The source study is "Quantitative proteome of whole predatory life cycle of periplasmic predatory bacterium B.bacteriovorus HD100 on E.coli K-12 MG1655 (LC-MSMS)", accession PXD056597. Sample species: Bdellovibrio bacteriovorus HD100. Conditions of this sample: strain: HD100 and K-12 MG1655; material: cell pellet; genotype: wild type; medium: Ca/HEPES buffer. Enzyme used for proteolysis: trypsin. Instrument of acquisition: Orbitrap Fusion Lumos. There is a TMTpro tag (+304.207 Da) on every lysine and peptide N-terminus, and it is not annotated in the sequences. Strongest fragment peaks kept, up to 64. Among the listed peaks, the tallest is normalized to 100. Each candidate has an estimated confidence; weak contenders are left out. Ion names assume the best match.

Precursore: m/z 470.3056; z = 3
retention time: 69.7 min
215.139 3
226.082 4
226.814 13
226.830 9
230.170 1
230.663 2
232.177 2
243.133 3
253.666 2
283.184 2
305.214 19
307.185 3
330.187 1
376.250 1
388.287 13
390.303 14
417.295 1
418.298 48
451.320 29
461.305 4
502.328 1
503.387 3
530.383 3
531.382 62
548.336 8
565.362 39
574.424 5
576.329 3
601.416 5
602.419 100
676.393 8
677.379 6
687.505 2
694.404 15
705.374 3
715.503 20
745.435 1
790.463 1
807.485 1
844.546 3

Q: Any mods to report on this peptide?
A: None.

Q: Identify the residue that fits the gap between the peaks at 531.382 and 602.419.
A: The match is alanine (A): gap 71.037, residue mass 71.037.

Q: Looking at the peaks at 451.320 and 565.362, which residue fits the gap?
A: The distance between the peaks is 114.042, which fits the residue mass of asparagine (N), 114.043.

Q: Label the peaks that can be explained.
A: 451.320: y1 +K, 565.362: y2 +N, 283.184: y2(2+), 694.404: y3 +E, 807.485: y4 +L, 418.298: b1 +I, 531.382: b2 +I, 602.419: b3 +A, 715.503: b4 +L, 844.546: b5 +E, 548.336: y2-17, 676.393: y3-18, 677.379: y3-17, 790.463: y4-17, 390.303: a1, 503.387: a2, 574.424: a3, 687.505: a4, 215.139: internal LE-28, 243.133: internal LE, 305.214: tag ion

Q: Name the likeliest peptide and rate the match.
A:
* IIALENK (0.95)